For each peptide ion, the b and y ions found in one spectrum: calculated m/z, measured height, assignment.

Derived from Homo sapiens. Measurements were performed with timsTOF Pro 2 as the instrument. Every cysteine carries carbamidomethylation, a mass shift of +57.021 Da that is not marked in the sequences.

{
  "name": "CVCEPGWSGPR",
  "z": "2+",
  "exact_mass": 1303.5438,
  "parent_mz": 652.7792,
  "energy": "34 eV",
  "mass_to_charge": [260.106,329.193,416.225,420.137,549.180,602.305,659.326,756.379,885.421,1045.452],
  "int": [38,17,37,65,49,41,38,100,35,88],
  "ion": ["b2","y3","y4","b3","b4","y5","y6","y7","y8","y9"]
}

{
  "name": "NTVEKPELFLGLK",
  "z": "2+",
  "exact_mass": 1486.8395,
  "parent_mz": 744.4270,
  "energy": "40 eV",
  "mass_to_charge": [216.098,317.218,430.302,444.209,572.304,577.371,798.399,819.497,911.483,916.550,1044.645,1058.552,1173.688,1228.657,1272.756,1341.741],
  "int": [57,56,56,100,51,40,38,11,28,95,45,8,32,45,23,30],
  "ion": ["b2","y3","y4","b4","b5","y5","b7","y7","b8","y8","y9","b9","y10","b11","y11","b12"]
}

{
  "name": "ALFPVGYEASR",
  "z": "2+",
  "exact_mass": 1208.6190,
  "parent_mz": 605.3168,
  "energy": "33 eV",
  "mass_to_charge": [332.197,333.188,429.250,462.231,528.318,625.294,682.315,781.384,878.437,1025.505],
  "int": [40,26,20,27,25,13,46,37,100,16],
  "ion": ["b3","y3","b4","y4","b5","y5","y6","y7","y8","y9"]
}

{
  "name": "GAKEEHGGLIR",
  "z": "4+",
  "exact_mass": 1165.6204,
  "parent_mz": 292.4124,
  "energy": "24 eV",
  "mass_to_charge": [288.203,326.698,355.167,383.678,386.203,401.287,458.309,515.246,515.330,519.788,709.326,766.348],
  "int": [54,25,87,82,38,43,28,100,91,21,50,66],
  "ion": ["y2","y6++","b7++","b8++","b4","y3","y4","b5","y5","y9++","b7","b8"]
}

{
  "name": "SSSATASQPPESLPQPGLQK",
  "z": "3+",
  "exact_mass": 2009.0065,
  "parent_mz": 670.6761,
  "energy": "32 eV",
  "mass_to_charge": [333.140,384.224,388.255,434.188,440.766,445.277,505.225,542.330,592.257,597.330,645.856,670.388,720.316,767.441,817.369,880.525,914.421,967.557,1043.464,1193.652,1243.580,1290.705],
  "int": [48,69,29,29,20,26,55,100,28,34,93,27,23,58,23,19,12,24,15,48,22,27],
  "ion": ["b4","y7++","y3","b5","y8++","y4","b6","y5","b7","y11++","y12++","y6","b8","y7","b9","y8","b10","y9","b11","y11","b13","y12"]
}

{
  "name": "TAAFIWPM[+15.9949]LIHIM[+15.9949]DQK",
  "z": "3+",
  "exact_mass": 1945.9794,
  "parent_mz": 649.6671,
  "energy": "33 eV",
  "mass_to_charge": [244.129,390.198,391.198,504.282,629.320,650.318,690.361,722.360,778.902,779.401,787.377,852.436,887.955,1013.545,1257.633],
  "int": [38,23,36,38,100,23,35,50,46,40,24,52,31,13,32],
  "ion": ["b3","y3","b4","b5","y10++","y5","b6","y11++","y12++","b13++","y6","y13++","y14++","y8","y10"]
}

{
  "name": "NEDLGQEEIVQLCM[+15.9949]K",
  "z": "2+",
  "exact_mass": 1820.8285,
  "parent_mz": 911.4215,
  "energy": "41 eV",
  "mass_to_charge": [244.093,359.120,454.179,472.204,794.390,915.369],
  "int": [97,57,100,83,55,72],
  "ion": ["b2","b3","y3","b4","y6","b8"]
}

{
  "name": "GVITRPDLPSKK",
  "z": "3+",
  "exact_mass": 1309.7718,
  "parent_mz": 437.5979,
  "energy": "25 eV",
  "mass_to_charge": [275.208,362.240,459.293,521.306,572.377,577.848,627.382,739.410,784.456,852.494],
  "int": [48,98,61,64,41,100,97,82,62,57],
  "ion": ["y2","y3","y4","y9++","y5","y10++","y11++","b7","y7","b8"]
}

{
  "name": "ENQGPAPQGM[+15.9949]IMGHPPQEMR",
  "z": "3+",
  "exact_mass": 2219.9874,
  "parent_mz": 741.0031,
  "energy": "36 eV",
  "mass_to_charge": [372.151,429.173,597.263,598.289,660.313,700.318,757.366,764.347,812.873,848.392,896.918,925.429],
  "int": [45,59,47,87,12,48,36,94,100,54,95,72],
  "ion": ["b3","b4","b6","y10++","y5","y12++","y6","y13++","y14++","y15++","y16++","y17++"]
}

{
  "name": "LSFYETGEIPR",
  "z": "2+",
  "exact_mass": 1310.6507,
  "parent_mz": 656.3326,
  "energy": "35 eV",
  "mass_to_charge": [272.172,385.256,514.298,571.320,640.298,672.367,801.410,964.473,1111.542],
  "int": [32,35,39,70,30,50,100,36,15],
  "ion": ["y2","y3","y4","y5","b5","y6","y7","y8","y9"]
}

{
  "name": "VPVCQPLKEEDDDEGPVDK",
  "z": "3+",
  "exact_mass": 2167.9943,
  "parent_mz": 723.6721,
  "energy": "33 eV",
  "mass_to_charge": [296.197,458.261,515.282,559.728,584.286,644.325,681.339,759.352,763.346,794.423,857.394,874.379,937.410,986.944,989.406,1035.470,1051.560,1118.448,1247.491,1585.723],
  "int": [71,52,46,88,60,85,100,45,48,30,69,58,61,61,55,43,41,45,52,40],
  "ion": ["b3","y4","y5","y10++","b5","y6","b6","y7","b13++","b7","y15++","y8","y16++","y17++","y9","y18++","b9","y10","y11","y14"]
}

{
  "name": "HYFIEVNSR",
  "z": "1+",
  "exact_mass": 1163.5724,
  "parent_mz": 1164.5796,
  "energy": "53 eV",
  "mass_to_charge": [301.130,475.262,561.282,604.305,789.393,864.457],
  "int": [40,69,83,100,49,29],
  "ion": ["b2","y4","b4","y5","b6","y7"]
}

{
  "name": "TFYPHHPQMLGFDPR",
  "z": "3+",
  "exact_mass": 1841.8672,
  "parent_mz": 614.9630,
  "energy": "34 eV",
  "mass_to_charge": [249.123,272.172,504.738,530.766,570.258,591.289,626.800,704.373,716.351,728.845,783.357,786.359,797.883,835.413,1008.469,1060.524,1139.509,1197.583],
  "int": [38,100,41,39,35,56,34,13,34,45,62,49,7,27,12,29,27,16],
  "ion": ["b2","y2","b8++","y9++","b9++","y5","b10++","y6","y12++","b12++","b6","b13++","y13++","y7","b8","y9","b9","y10"]
}

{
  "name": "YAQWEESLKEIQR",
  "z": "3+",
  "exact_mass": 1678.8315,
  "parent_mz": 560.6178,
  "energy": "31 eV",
  "mass_to_charge": [437.261,545.304,549.246,566.304,568.275,632.796,659.344,673.399,723.373,758.891,873.515,1002.558,1317.680],
  "int": [100,73,43,97,77,39,68,50,70,40,55,87,44],
  "ion": ["y7++","y4","b4","y9++","b9++","b10++","y10++","y5","y11++","y12++","y7","y8","y10"]
}